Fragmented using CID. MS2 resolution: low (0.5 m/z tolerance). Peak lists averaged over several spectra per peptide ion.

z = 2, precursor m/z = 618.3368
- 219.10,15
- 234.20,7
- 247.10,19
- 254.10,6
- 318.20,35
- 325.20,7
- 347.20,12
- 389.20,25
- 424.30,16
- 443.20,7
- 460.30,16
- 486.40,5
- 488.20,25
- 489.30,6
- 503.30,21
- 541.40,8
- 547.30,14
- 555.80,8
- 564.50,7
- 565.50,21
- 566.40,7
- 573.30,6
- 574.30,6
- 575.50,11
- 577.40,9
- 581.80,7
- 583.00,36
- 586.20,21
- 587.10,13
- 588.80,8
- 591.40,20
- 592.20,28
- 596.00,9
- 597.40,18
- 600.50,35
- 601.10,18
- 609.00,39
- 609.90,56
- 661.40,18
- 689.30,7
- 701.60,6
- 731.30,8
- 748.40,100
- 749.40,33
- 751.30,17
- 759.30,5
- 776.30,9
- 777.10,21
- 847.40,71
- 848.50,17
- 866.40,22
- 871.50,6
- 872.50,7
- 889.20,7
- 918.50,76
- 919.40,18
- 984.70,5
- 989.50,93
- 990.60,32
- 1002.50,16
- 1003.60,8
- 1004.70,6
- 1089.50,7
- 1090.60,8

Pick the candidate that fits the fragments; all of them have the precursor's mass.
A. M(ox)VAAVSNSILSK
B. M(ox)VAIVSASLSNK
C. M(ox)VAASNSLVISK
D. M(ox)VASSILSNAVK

Best fit: A
The number of matched b and y ions is 20 for A, 5 for B, 12 for C and 7 for D.

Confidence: confident, 99%
Peak annotations:
- 219.10: a2
- 234.20: y2
- 247.10: b2
- 318.20: b3
- 347.20: y3
- 389.20: b4
- 424.30: y8^2
- 443.20: y4-NH3
- 460.30: y4
- 488.20: b5
- 489.30: b5 isotope
- 547.30: y5
- 609.00: prec-H2O^2
- 661.40: y6
- 689.30: b7
- 731.30: y7-NH3
- 748.40: y7
- 749.40: y7 isotope
- 759.30: b8-NH3
- 776.30: b8
- 847.40: y8
- 848.50: y8 isotope
- 871.50: b9-H2O
- 872.50: b9-NH3
- 918.50: y9
- 919.40: y9 isotope
- 989.50: y10
- 990.60: y10 isotope
- 1002.50: b10
- 1003.60: b10 isotope
- 1089.50: b11